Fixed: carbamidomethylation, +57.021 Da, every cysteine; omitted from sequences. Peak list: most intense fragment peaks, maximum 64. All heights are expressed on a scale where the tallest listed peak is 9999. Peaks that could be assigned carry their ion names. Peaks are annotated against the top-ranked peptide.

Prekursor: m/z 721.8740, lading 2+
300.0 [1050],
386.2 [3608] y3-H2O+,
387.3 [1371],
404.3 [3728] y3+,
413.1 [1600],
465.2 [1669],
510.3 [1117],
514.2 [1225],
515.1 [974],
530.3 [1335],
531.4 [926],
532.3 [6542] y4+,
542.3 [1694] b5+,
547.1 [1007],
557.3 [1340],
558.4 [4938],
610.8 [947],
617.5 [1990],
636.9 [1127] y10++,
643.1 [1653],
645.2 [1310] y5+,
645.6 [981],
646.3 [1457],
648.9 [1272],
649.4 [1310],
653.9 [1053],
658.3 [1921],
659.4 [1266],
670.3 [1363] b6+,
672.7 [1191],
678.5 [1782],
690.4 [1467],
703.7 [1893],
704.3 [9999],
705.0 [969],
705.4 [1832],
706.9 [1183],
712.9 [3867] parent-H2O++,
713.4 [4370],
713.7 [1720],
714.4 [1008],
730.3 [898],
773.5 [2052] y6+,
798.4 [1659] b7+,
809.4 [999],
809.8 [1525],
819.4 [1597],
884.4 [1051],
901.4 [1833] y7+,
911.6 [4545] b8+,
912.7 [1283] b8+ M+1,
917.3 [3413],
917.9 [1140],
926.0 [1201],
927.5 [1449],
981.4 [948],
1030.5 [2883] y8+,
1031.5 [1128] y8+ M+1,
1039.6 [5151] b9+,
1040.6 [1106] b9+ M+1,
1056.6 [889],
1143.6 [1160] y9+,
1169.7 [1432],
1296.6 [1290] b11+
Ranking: {"VAELEQQLQEQK": 0.99}
Elemental formula: C61H103N17O23
Monoisotopic mass: 1441.7413 Da
Matched intensity: 38%
Cleavages seen: 9 of 11
Species: Prymnesium parvum
Neutral mass: 1441.733 Da

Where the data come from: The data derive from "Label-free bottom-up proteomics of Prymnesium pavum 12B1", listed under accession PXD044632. The origin of the sample is Prymnesium parvum. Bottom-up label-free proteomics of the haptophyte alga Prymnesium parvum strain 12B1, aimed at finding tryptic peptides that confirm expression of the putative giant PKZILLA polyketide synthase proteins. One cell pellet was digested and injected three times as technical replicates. Sample conditions: strain: 12B1; material: lyophilized cell pellet; extract: tryptic peptides (urea/SDS lysate). Enzyme: trypsin. Which instrument and fragmentation? Orbitrap Fusion and CID. The fragment scans are low resolution (about ±0.5 m/z).